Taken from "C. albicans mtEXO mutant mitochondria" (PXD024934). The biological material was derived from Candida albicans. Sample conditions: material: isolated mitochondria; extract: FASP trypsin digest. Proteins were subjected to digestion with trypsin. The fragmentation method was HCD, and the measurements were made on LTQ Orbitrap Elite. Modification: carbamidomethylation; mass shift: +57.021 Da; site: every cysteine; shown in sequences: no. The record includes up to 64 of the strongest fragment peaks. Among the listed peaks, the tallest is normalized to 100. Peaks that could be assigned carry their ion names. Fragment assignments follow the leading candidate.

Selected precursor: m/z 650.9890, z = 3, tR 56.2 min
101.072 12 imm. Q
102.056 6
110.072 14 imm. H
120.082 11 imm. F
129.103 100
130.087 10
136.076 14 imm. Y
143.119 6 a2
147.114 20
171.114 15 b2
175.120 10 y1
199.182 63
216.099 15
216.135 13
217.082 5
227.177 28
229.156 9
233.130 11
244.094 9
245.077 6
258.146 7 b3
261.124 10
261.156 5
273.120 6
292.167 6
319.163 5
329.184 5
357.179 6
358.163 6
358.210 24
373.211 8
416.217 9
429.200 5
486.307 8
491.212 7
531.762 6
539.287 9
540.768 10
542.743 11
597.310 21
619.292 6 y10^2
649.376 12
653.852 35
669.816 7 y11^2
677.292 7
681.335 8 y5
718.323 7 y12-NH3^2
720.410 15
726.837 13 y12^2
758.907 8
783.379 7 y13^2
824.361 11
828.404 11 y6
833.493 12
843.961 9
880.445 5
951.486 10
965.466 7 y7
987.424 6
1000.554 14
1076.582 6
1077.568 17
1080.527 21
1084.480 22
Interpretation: LGSQINTGNTHFNYTQR (high)
Formula: C83H127N27O28
Monoisotopic mass: 1949.9344 Da
Matched intensity: 19%
Bond coverage: 10 of 16
Precursor neutral mass: 1949.945 Da
Order taken from the database: L1-G2, G8-T10, N13-Q16